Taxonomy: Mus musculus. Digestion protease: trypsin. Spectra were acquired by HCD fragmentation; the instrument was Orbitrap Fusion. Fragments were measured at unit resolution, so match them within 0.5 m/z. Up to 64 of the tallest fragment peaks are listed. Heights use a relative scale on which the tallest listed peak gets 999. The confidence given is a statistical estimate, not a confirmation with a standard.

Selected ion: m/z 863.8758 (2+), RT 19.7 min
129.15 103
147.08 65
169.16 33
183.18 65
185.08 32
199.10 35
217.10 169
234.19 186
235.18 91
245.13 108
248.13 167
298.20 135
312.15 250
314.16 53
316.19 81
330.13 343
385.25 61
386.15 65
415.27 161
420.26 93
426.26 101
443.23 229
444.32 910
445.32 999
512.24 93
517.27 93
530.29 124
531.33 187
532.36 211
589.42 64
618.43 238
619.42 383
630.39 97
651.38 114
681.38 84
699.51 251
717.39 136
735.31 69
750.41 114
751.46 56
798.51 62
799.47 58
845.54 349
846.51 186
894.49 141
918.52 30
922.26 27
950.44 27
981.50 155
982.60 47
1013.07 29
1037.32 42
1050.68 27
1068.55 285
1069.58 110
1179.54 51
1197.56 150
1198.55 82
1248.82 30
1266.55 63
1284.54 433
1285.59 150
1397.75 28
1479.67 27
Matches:
* (+42.01)-ATDISESSGADCKGDTK, 99%
Modified residues: acetylation on the N-terminus
Molecular formula: C67H111N19O32S
Explained intensity: 43%
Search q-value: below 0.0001
Protein: Density-regulated protein (Denr, Q9CQJ6)
Protein positions: 2-18
Taxon: Mus musculus
Observed mass: 1725.737 Da
Order not fixed by the main ion series: A1-D3, G9-D11, C12-K13, G14-D15
Assignments:
y13 1284.54
b3 330.13
y11 1068.55
y14 2+ 699.51
b3-H2O 312.15
b4 443.23
y5-NH3 531.33
y2 248.13
a4 415.27
y10 981.50
y13 isotope 1285.59
y12 1197.56
y9 894.49
b5 530.29
y6 651.38
y11 isotope 1069.58
y1-H2O 129.15
b4-NH3 426.26
y4 420.26
b5-H2O 512.24
y12 isotope 1198.55
y1 147.08
y13-H2O 1266.55
y16-H2O 2+ 798.51
y10 isotope 982.60
y14 1397.75
b15 1479.67